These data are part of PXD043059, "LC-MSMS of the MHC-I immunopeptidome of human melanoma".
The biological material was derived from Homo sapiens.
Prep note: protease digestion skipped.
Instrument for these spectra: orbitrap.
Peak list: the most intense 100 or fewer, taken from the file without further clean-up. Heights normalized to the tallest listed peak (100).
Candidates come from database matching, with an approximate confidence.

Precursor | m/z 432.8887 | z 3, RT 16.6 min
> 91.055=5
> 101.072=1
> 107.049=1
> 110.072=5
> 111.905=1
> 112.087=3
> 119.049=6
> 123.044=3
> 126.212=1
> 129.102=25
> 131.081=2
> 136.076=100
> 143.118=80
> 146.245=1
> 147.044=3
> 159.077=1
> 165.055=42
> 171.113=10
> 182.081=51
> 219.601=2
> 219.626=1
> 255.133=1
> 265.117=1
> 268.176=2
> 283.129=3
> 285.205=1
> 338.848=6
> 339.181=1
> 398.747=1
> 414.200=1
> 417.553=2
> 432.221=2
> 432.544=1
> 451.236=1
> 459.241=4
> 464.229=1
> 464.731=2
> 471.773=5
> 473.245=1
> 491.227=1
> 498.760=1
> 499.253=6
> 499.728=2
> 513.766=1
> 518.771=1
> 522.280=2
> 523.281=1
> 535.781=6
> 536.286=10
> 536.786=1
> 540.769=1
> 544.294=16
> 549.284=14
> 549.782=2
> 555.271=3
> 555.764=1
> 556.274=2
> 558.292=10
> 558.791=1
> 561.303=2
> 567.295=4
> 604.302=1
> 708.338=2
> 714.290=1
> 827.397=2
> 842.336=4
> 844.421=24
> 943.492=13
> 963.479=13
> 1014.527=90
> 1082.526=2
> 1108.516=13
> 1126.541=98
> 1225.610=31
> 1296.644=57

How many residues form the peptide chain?
It has 11 residues.

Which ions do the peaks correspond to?
y1 +Y (182.081); y2 +T (283.129); y6 (714.290); y8^2+ +RQ (499.728); y9 +K (1126.541); y10 +V (1225.610); b2 +AV (171.113); b7^2+ (398.747); b9 +CD (1014.527); b10^2+ +T (558.292); y2-H2O (265.117); y10-H2O^2+ (604.302); b9-H2O^2+ (498.760); b9-NH3^2+ (499.253); b10-H2O^2+ (549.284); a2 (143.118); precursor (1296.644); KR internal (285.205); Imm-Q (101.072); Imm-R-NH3 (112.087); Imm-Y (136.076); b10-H2O^2+ 13C (549.782); b10^2+ 13C (558.791)

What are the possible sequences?
AVKRQGRCDTY
Assignment confidence: 0.99

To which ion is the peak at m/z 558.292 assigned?
It is b10^2+ at m/z 558.292: the first 10 residues (AVKRQGRCDT), charge 2+.

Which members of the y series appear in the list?
y1, y2, y6, y8, y9 and y10.